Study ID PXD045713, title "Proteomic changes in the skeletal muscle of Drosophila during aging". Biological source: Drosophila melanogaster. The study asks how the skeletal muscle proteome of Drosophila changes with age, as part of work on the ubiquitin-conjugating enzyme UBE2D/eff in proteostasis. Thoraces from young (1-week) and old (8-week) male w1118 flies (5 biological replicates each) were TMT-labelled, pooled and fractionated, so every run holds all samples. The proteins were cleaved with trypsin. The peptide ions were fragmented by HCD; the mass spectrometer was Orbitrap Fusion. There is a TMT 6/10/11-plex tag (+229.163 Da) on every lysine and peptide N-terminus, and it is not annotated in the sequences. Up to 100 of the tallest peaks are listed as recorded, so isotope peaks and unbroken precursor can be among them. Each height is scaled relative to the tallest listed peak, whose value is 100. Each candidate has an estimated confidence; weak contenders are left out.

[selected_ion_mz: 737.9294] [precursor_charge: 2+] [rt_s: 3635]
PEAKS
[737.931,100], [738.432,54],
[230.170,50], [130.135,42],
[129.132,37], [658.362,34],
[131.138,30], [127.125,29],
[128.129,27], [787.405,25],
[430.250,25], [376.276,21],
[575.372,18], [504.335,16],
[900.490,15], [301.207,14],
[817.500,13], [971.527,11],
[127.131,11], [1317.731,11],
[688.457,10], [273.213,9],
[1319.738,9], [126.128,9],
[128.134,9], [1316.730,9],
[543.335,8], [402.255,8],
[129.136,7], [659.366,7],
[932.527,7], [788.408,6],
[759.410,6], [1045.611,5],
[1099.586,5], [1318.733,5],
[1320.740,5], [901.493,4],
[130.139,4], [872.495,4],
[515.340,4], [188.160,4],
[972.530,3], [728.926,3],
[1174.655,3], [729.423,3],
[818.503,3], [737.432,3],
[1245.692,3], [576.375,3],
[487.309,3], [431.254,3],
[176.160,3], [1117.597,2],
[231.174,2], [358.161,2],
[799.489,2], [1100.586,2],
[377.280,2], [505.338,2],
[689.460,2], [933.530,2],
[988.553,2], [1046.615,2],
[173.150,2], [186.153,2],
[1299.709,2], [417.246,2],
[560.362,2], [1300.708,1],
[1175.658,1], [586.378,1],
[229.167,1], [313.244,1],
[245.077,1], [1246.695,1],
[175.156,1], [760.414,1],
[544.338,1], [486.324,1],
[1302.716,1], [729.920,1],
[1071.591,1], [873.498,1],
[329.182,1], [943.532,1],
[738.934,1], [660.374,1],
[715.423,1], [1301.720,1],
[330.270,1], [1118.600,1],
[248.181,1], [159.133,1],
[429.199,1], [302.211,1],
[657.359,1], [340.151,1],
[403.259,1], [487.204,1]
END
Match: AELDELAQK
P(correct): 99%
Mods: only the fixed ones
Molecular formula: C59[13C]8H113N13[15N]2O21
Monoisotopic mass: 1473.8445 Da
Precursor neutral mass: 1473.844 Da
Marked peaks:
ion	m/z
reporter	126.128
reporter	127.125
reporter	127.131
reporter	128.129
reporter	128.134
reporter	129.132
reporter	129.136
reporter	130.135
reporter	130.139
reporter	131.138
whole tag	230.170
whole tag iso1	231.174
internal-DE	245.077
a1	273.213
b1	301.207
b1 iso1	302.211
internal-ELD-H2O	340.151
internal-ELD	358.161
y1	376.276
y1 iso1	377.280
a2	402.255
a2 iso1	403.259
internal-DELA	429.199
b2	430.250
b2 iso1	431.254
y2-H2O	486.324
internal-ELDE	487.204
y2-NH3	487.309
y2	504.335
y2 iso1	505.338
a3	515.340
b3	543.335
b3 iso1	544.338
y3	575.372
y3 iso1	576.375
b4	658.362
b4 iso1	659.366
b4 iso2	660.374
y4	688.457
y4 iso1	689.460
precursor-H2O++	728.926
precursor-H2O++ iso1	729.423
precursor-H2O++ iso2	729.920
precursor++	737.931
precursor++ iso1	738.432
precursor++ iso2	738.934
a5	759.410
a5 iso1	760.414
b5	787.405
b5 iso1	788.408
y5-H2O	799.489
y5	817.500
y5 iso1	818.503
a6	872.495
a6 iso1	873.498
b6	900.490
b6 iso1	901.493
y6	932.527
y6 iso1	933.530
a7	943.532
b7	971.527
b7 iso1	972.530
y7	1045.611
y7 iso1	1046.615
a8	1071.591
b8	1099.586
b8 iso1	1100.586
y8	1174.655
y8 iso1	1175.658